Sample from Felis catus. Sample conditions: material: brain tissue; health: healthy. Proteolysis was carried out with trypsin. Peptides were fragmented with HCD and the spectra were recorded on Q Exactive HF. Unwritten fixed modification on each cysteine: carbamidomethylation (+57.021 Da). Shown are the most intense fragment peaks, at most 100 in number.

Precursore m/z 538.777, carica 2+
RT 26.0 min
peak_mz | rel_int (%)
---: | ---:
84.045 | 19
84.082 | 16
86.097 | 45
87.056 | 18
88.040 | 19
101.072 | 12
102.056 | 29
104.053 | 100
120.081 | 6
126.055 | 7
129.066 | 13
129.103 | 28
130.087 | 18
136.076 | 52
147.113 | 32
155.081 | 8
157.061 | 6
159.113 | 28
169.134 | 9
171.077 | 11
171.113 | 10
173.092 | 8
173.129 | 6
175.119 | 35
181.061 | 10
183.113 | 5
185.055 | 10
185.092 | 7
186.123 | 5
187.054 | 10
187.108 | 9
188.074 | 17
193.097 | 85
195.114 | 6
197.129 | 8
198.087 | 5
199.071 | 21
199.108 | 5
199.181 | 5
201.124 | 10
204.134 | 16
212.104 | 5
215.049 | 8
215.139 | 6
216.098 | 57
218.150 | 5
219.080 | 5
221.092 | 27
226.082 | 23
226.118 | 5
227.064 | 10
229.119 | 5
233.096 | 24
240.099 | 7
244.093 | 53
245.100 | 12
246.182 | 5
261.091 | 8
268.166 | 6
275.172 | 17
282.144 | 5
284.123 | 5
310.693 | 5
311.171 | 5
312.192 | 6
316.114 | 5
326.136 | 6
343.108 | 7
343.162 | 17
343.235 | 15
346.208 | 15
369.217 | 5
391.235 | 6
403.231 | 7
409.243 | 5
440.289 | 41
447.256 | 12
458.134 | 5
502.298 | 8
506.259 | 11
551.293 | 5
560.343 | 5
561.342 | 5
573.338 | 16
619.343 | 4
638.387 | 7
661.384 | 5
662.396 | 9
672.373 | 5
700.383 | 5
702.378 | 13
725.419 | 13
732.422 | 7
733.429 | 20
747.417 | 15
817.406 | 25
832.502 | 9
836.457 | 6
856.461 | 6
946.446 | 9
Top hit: GYMSTPPPVK 99%
Elemental formula: C49H77N11O14S | Intensity explained: 32% | Protein's organism: Felis catus | Observed mass: 1075.539 Da
What each peak is:
147.113	y1
246.182	y2
343.235	y3
440.289	y4
638.387	y6
725.419	y7
856.461	y8
221.092	b2
129.103	y1-H2O
130.087	y1-NH3
310.693	y6-H2O++
193.097	a2
391.235	int(PPPV)
84.082	imm. K-NH3
104.053	imm. M
136.076	imm. Y
Another precursor seems to contribute: NEVATLTAAGK, charge 2, m/z 537.79; its peaks: y2 204.134, b2 244.093, y3 275.172, b3 343.162, y4 346.208, y5 447.256, y6 560.343, y7 661.384, y8 732.422